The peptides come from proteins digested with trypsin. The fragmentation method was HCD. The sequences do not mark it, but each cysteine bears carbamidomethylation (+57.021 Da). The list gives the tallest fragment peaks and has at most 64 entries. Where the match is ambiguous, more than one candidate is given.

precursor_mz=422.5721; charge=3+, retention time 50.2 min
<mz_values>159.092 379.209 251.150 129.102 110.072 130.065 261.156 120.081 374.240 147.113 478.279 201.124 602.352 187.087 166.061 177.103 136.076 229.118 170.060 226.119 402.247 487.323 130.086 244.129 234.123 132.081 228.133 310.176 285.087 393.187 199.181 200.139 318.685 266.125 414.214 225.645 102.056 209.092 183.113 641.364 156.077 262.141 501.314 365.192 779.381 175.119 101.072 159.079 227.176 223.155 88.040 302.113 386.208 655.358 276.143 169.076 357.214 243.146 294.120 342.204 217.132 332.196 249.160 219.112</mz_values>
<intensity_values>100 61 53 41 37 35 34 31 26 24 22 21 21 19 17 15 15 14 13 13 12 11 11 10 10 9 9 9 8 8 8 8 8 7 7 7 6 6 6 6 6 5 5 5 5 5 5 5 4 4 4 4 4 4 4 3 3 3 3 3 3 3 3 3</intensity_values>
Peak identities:
imm. D: 88.04
imm. Q: 101.07
imm. H: 110.07
y1-H2O: 129.10
y1-NH3: 130.09
y1: 147.11
imm. W: 159.09
internal-IL-CO: 199.18
internal-QV-CO: 200.14
internal-DI-CO: 201.12
a2: 223.16
internal-IL: 227.18
internal-QV: 228.13
internal-DI: 229.12
y2-H2O: 243.15
y2-NH3: 244.13
b2: 251.15
y2: 261.16
internal-HQ: 266.13
internal-WD: 302.11
internal-DIL: 342.20
y3-NH3: 357.21
internal-HQV: 365.19
y3: 374.24
b3: 379.21
y6-NH3++: 386.21
internal-QVW: 414.21
b4: 478.28
y4: 487.32
y5: 602.35
b6: 779.38
Suggested sequence: IHQVWDILNK
Est. probability: 99%
Modified residues: none
Monoisotopic mass: 1264.6928 Da
Precursor mass error: +1.3 ppm
Cleavages seen: 8 of 9
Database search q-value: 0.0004
Precursor neutral mass: 1264.694 Da